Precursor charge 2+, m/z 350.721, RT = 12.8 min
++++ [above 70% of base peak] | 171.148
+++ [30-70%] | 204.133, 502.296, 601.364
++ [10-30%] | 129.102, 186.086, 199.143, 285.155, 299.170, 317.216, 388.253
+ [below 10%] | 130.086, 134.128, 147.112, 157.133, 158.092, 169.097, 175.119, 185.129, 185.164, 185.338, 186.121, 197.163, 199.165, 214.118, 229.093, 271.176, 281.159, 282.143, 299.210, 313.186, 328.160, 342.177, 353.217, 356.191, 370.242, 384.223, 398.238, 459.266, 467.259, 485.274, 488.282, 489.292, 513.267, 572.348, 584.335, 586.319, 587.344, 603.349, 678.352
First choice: VVNAIGK (confidence 99%)
PTMs: none | Protein match: UAE_UbL domain-containing protein (CELE_Y71F9AL.12, A0A4V0IJP4)
Identified fragments: 129.102 = y1-H2O, 130.086 = y1-NH3, 147.112 = y1, 157.133 = int(AI-CO), 158.092 = int(NA-CO), 171.148 = a2, 185.129 = int(AI), 186.086 = int(NA), 186.121 = y2-H2O, 199.143 = b2, 204.133 = y2, 214.118 = int(VN), 285.155 = int(VNA), 299.170 = int(NAI), 313.186 = b3, 317.216 = y3, 356.191 = int(NAIG), 370.242 = y4-H2O, 384.223 = b4, 388.253 = y4, 398.238 = int(VNAI), 485.274 = y5-NH3, 502.296 = y5, 584.335 = y6-NH3, 601.364 = y6

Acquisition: Organism(s): Caenorhabditis elegans. Sample details: material: embryos; treatment: heat stress (26 °C); extract: GFP-Trap immunoprecipitation. Protease used: trypsin. Spectra were acquired by HCD fragmentation; the instrument was Orbitrap Exploris 480.